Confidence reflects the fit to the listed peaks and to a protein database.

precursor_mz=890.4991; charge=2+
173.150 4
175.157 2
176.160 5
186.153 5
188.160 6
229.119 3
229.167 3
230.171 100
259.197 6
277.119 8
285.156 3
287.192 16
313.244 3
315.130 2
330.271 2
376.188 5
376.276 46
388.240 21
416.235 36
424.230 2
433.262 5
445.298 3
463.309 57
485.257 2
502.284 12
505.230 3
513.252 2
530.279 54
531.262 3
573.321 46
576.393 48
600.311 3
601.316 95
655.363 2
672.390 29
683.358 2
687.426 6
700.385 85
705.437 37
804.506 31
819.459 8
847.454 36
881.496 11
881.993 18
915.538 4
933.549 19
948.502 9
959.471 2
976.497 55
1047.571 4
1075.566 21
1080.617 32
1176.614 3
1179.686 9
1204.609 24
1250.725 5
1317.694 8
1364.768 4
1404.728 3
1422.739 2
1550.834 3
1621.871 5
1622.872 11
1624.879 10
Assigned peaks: 376.28 y1+; 463.31 y2+; 576.39 y3+; 705.44 y4+; 804.51 y5+; 933.55 y6+; 1080.62 y7+; 1179.69 y8+; 1250.73 y9+; 1364.77 y10+; 287.19 b1+; 416.24 b2+; 530.28 b3+; 601.32 b4+; 700.39 b5+; 847.45 b6+; 976.50 b7+; 1075.57 b8+; 1204.61 b9+; 1317.69 b10+; 1404.73 b11+; 445.30 y2-H2O+; 687.43 y4-H2O+; 915.54 y6-H2O+; 513.25 b3-NH3+; 683.36 b5-NH3+; 959.47 b7-NH3+; 259.20 a1+; 388.24 a2+; 502.28 a3+; 573.32 a4+; 672.39 a5+; 819.46 a6+; 948.50 a7+; 1047.57 a8+; 1176.61 a9+; 881.50 precursor-H2O++; 881.99 precursor-NH3++; 229.12 int(EV); 277.12 int(FE); 285.16 int(NAV); 315.13 int(ENA); 376.19 int(VFE); 505.23 int(FEVE); 230.17 whole tag
Peptide call: (+229.16)-GENAVFEVELSK(+229.16) (confident, 99%)
Mods: a TMT 6/10/11-plex tag on the N-terminus and a TMT 6/10/11-plex tag on K12
Calculated monoisotopic mass: 1778.9820 Da
Precursor mass error: +0.9 ppm
Bonds covered: 11 of 11
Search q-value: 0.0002
Protein match: Titin (sls, Q9I7U4)
Location: 17111-17122
Species: Drosophila melanogaster
Order not fixed by the main ion series: none

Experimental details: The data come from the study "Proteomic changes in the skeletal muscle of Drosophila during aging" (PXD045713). Sample organism: Drosophila melanogaster. Sample conditions: run type: fraction series; strain: w1118; material: thorax (skeletal muscle), male; mixed conditions: age 1 week and 8 weeks; fraction: 12. The proteins were cleaved with trypsin. The instrument was Orbitrap Fusion, and the fragmentation method was HCD.